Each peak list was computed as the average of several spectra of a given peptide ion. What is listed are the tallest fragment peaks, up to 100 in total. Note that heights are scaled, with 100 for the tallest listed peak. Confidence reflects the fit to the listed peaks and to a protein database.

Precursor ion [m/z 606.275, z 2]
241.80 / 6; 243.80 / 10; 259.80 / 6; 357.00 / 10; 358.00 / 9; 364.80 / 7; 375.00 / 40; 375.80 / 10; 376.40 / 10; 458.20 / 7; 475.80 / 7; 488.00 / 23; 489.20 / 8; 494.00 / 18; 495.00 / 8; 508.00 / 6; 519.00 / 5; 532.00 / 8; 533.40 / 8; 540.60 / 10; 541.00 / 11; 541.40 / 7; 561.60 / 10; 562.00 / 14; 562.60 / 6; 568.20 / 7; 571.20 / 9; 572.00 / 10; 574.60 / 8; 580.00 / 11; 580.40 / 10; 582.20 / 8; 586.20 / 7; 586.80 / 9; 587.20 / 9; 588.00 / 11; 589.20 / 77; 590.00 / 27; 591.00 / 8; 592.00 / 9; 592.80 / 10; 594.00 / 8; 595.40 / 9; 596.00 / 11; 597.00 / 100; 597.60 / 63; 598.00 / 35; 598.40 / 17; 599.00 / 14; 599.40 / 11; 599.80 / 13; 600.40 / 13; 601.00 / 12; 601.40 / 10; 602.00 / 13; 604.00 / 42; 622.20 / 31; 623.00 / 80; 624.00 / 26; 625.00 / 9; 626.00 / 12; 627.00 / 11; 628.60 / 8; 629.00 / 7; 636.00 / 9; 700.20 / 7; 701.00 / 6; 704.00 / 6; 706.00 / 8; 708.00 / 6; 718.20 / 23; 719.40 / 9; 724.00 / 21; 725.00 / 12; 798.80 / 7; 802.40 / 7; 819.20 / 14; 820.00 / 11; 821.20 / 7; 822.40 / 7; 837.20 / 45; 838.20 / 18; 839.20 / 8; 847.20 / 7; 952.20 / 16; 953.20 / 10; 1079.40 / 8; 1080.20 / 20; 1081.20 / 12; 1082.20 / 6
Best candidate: NSYEETLDQL - firm, 99%
Modifications: none; Formula: C51H78N12O22; Bond coverage: 7 of 9
Peak annotations: 597.00 is prec-H2O++, 623.00 is b5+, 589.20 is y5+, 837.20 is b7+, 375.00 is y3+, 624.00 is b5+ isotope, 488.00 is y4+, 718.20 is y6+, 1080.20 is b9+, 838.20 is b7+ isotope, 494.00 is b4+, 952.20 is b8+, 819.20 is b7-H2O+, 1081.20 is b9+ isotope, 357.00 is y3-H2O+, 953.20 is b8+ isotope, 706.00 is b6-H2O+, 1079.40 is y9-H2O+, 847.20 is y7+, 700.20 is y6-H2O+

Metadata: The sample was prepared from Danio rerio. The fragments were produced by CID. Fragment tolerance: 0.5 m/z.